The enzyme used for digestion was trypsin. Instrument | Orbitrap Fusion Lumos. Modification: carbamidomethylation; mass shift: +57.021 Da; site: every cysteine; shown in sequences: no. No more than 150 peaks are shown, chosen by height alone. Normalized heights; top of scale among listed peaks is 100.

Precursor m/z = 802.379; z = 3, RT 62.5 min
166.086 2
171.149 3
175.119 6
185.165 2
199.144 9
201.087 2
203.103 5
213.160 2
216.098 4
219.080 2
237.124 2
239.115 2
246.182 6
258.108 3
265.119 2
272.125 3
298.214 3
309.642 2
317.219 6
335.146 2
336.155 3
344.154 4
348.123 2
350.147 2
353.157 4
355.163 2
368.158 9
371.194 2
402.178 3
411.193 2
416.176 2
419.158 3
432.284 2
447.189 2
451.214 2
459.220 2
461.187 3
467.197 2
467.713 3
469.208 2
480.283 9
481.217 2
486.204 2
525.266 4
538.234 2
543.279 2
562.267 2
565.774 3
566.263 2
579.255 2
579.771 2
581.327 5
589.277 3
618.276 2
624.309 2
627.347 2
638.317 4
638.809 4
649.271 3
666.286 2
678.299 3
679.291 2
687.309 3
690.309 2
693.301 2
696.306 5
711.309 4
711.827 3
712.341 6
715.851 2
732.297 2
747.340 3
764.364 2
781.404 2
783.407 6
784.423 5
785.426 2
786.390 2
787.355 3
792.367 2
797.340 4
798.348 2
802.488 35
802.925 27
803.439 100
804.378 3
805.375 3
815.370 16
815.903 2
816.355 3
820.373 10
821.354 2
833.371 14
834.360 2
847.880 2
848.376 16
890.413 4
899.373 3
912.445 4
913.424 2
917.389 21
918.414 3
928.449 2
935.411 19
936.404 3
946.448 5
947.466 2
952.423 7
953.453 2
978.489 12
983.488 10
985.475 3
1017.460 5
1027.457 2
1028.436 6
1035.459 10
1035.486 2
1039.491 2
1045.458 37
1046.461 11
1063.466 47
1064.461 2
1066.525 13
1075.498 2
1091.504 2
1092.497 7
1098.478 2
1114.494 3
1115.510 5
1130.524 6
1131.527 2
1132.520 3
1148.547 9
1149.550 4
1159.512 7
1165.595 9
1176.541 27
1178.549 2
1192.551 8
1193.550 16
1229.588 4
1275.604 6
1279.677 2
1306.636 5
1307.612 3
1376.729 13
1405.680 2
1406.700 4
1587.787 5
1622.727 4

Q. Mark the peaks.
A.
y2 246.182
y3 317.219
y4 480.283
y5 581.327
y7 783.407
y8 912.445
y9 983.488
y10 1130.524
y10²⁺ 565.774
y11 1229.588
b3 368.158
b4 469.208
b6 711.309
b7 848.376
b8 935.411
b9 1063.466
b10 1176.541
b11 1275.604
b11²⁺ 638.317
b12²⁺ 711.827
b13²⁺ 747.340
b14 1622.727
y10-CH4SO 1066.525
y11-CH4SO 1165.595
b3-H2O 350.147
b5-H2O 579.255
b6-H2O 693.301
b7-NH3²⁺ 416.176
b8-H2O 917.389
b9-H2O 1045.458
b10-NH3 1159.512
b10-H2O²⁺ 579.771
a2 203.103
a7 820.373
a9 1035.459
a10 1148.547
internal IV-CO 185.165
internal AE 201.087
internal IV 213.160
internal SQ 216.098
internal M[+15.9949]A 219.080
internal TY-CO 237.124
internal HT 239.115
internal TY 265.119
internal AEA 272.125
internal HSQ-H2O 335.146
internal TYA 336.155
internal TQN 344.154
internal M[+15.9949]AE 348.123
internal HSQ 353.157
internal M[+15.9949]AEA 419.158
internal VM[+15.9949]AE 447.189
internal QNHS 467.197
internal HTQN 481.217
b9-H2O iso1 1046.461
b9 iso1 1064.461
y10 iso1 1131.527
a10 iso1 1149.550

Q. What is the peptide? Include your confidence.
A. TEHTQNHSQIVM[+15.9949]AEAMTYAVK - near certain
Likely interfering peptide: VVVLTNSSLEEQER, 2+, precursor 801.92. Ions: y1 175.119, b2 199.144, b3 298.214, y5 690.309, y9 1091.504, y10 1192.551